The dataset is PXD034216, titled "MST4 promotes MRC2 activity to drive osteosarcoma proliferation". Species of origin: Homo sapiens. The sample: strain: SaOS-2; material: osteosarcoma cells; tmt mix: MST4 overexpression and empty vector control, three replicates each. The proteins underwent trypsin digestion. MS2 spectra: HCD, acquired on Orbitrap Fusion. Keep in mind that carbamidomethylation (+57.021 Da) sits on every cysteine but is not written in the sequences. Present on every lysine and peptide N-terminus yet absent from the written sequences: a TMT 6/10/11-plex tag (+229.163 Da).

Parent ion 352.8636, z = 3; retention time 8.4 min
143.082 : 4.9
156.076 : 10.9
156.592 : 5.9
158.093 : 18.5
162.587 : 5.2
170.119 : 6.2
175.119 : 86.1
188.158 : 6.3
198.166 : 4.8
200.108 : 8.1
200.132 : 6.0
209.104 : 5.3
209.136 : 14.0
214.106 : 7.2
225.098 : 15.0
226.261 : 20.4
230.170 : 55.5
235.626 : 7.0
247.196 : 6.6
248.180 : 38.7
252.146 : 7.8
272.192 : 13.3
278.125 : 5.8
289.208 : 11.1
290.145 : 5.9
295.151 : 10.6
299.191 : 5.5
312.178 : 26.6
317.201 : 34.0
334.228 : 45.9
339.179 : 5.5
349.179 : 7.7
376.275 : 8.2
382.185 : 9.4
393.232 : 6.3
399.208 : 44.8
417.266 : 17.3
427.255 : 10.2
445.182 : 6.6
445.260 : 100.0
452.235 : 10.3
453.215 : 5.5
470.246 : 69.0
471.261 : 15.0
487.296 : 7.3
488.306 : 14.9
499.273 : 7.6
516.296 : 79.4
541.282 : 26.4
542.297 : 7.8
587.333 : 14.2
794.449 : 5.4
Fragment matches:
* 175.12 = y1 +R
* 312.18 = y2 +H
* 156.59 = y2^2
* 399.21 = y3 +S
* 200.11 = y3^2
* 470.25 = y4 +A
* 235.63 = y4^2
* 541.28 = y5 +A
* 317.20 = b1 +S
* 445.26 = b2 +Q
* 516.30 = b3 +A
* 587.33 = b4 +A
* 158.09 = y1-NH3
* 295.15 = y2-NH3
* 382.19 = y3-NH3
* 452.24 = y4-H2O
* 453.22 = y4-NH3
* 499.27 = b3-NH3
* 289.21 = a1
* 417.27 = a2
* 488.31 = a3
* 143.08 = int AA
* 225.10 = int SH
* 230.17 = cleaved tag
Likeliest peptide: SQAAASHR 0.99
Calculated monoisotopic mass: 1055.5675 Da
Bonds covered: 7 of 7
Source protein: Protein RRP5 homolog (PDCD11, Q14690)
Residues: 1739-1746
Neutral mass: 1055.569 Da